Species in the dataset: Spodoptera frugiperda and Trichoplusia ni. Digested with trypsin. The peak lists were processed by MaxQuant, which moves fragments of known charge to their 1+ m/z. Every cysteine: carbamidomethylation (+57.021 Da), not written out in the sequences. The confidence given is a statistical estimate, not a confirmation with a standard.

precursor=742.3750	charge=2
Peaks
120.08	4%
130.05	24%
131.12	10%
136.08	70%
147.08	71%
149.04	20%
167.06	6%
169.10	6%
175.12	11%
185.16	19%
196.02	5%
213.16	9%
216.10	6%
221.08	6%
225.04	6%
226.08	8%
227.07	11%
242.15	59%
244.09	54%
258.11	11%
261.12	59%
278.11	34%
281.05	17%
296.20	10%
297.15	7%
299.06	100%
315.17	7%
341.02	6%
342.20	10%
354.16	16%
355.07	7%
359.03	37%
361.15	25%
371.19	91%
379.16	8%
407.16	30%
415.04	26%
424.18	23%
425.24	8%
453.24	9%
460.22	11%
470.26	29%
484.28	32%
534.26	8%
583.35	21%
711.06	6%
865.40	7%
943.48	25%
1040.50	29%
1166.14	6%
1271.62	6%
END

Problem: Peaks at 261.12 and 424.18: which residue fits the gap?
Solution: Between the peaks lies a gap of 163.06, matching tyrosine (Y), for which the residue mass is 163.06.

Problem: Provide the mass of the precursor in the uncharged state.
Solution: The calculation (m/z − 1.00728) × 2 returns 1482.735 Da.

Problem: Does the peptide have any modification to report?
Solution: Nope.

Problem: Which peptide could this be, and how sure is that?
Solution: IQELVYNTVYNQ
Estimated confidence: 99%

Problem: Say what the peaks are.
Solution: y1-NH3 = 130.05, Imm-Y = 136.08, y1 = 147.08, internal-LV-CO = 185.16, internal-LV = 213.16, internal-NT = 216.10, b2 = 242.15, y2-NH3 = 244.09, internal-QE = 258.11, y2 = 261.12, internal-YN = 278.11, internal-NTV-H2O = 297.15, internal-NTV = 315.17, internal-ELV = 342.20, b3-NH3 = 354.16, internal-YNT-H2O = 361.15, b3 = 371.19, internal-YNT = 379.16, y3-NH3 = 407.16, y3 = 424.18, internal-QELV = 470.26, b4 = 484.28, b5 = 583.35, b8-H2O = 943.48